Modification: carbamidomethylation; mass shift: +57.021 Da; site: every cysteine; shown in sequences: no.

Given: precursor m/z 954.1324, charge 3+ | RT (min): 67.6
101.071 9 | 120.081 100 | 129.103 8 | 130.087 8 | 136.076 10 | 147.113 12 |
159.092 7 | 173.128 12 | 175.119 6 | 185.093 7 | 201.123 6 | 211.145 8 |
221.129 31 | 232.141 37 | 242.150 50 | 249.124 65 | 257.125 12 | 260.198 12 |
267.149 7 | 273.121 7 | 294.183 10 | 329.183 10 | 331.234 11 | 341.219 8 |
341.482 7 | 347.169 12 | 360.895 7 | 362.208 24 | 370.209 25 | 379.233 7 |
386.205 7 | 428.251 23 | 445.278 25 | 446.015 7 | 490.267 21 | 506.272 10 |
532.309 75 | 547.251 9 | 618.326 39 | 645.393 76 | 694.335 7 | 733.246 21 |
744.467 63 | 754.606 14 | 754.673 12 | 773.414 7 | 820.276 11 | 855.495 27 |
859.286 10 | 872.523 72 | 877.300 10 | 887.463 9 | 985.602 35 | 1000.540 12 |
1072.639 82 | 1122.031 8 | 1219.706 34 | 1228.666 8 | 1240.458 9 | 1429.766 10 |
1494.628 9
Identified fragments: {"147.11": "y1", "260.20": "y2", "331.23": "y3", "445.28": "y4", "532.31": "y5", "645.39": "y6", "744.47": "y7", "872.52": "y8", "985.60": "y9", "1072.64": "y10", "1219.71": "y11", "1122.03": "y21(2+)", "249.12": "b2", "362.21": "b3", "490.27": "b4", "618.33": "b5", "1494.63": "b14", "129.10": "y1-H2O", "130.09": "y1-NH3", "428.25": "y4-NH3", "855.50": "y8-NH3", "221.13": "a2", "173.13": "int SI-CO", "185.09": "int PS", "201.12": "int SI", "242.15": "int LQ", "257.13": "int QQ", "273.12": "int SNA", "329.18": "int SIQ", "341.22": "int IQV", "370.21": "int LQQ", "386.21": "int ISNA", "101.07": "immonium Q", "120.08": "immonium F"}
Top candidate: TFLQQPSGNM[Oxidation]DDSGFFSIQVISNALK (confidence 99%)
PTMs: oxidation on M10 | Formula: C126H194N32O42S | Error: +0.2 ppm | Matched intensity: 78% | Neutral mass: 2859.375 Da

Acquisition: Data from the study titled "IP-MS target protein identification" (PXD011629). Recorded for this sample: material: SDS-PAGE gel band of immunoprecipitate; treatment: immunoprecipitation with monoclonal antibody; extract: antibody pull-down, in-gel digest. Digestion: trypsin. Ions fragmented via HCD.